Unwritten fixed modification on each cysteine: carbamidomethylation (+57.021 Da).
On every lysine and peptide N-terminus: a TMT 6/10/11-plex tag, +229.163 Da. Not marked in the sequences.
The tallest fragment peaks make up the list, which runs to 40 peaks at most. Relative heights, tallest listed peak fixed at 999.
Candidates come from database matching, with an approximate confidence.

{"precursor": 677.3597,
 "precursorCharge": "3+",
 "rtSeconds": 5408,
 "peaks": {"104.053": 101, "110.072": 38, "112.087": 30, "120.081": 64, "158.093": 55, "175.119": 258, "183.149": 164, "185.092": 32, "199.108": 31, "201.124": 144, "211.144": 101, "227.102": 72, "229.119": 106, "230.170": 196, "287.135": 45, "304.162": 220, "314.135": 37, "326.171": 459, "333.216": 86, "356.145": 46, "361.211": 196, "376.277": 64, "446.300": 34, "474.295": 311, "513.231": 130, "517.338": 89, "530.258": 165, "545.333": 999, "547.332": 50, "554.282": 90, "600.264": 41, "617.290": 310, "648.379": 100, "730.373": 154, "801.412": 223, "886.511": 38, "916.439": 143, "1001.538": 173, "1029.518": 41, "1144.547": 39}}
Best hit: MLAMPLDLDALSPEER, 0.99
PTMs: only the fixed ones
Elemental formula: C85[13C]4H149N20[15N]O28S2
Calculated mass: 2029.0427 Da
Explained intensity: 94%
Cleavages seen: 12 of 15
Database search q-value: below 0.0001
Taxon: Mus musculus
Fragment annotation:
mz,ion
104.053,immonium M
112.087,immonium R-17
158.093,y1-17
175.119,y1
183.149,int PL-28
185.092,int SP
199.108,int PE-28
201.124,int LS
211.144,int PL
227.102,int PE
229.119,int LD
230.170,intact tag
287.135,y2-17
304.162,y2
314.135,int SPE
326.171,int PLD
333.216,a1
356.145,int PEE
361.211,b1
446.300,a2
474.295,b2
513.231,y4-17
517.338,a3
530.258,y4
545.333,b3
554.282,int PLDLD
600.264,y5-17
617.290,y5
730.373,y6
801.412,y7
886.511,b6
916.439,y8
1001.538,b7
1029.518,y9
1144.547,y10

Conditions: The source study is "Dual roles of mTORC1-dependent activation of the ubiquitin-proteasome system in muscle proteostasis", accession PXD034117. Sampled organism(s): Mus musculus. Sample details: material: skeletal muscle. The enzyme used for digestion was trypsin. Measurements were performed with Q Exactive HF as the instrument.